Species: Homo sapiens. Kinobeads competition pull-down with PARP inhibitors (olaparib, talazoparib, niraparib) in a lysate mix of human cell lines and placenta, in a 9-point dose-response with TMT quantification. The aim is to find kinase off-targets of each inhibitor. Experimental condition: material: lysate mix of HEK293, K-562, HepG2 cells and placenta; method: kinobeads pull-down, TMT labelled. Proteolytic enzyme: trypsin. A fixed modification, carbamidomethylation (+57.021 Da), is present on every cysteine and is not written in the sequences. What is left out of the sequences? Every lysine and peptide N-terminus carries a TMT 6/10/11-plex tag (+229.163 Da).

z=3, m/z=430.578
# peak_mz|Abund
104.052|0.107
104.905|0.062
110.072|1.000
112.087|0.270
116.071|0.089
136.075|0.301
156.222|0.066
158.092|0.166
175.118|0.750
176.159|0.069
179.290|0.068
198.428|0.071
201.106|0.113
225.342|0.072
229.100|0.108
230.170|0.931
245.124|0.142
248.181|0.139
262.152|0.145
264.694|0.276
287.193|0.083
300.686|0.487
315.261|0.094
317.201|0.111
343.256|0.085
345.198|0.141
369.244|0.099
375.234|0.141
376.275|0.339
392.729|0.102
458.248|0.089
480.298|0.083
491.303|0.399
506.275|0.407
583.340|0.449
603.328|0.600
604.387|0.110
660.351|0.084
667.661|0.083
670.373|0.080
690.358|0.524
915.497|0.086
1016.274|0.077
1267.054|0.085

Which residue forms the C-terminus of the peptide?
R = arginine.

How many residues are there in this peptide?
9 amino acid residues.

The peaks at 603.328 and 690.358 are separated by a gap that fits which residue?
With a residue mass of 87.032, serine (S) matches the gap of 87.030.

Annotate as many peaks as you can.
230.17: tag ion, 175.12: y1, 603.33: y5, 690.36: y6, 300.69: b3^2, 583.34: b3-NH3, 506.28: y4, 112.09: imm R-NH3, 158.09: y1-NH3, 262.15: y2, 245.12: y2-NH3, 375.23: y3, 201.11: int. PM-CO, 229.10: int. PM, 104.05: imm M, 392.73: b5^2, 458.25: b6^2, 915.50: b6, 670.37: b4-NH3

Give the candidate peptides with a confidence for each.
1) RVDSPMLSR	near certain, 99%

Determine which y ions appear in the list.
y1, y2, y3, y4, y5 and y6.

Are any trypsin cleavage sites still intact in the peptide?
1, on the C-terminal side of R1.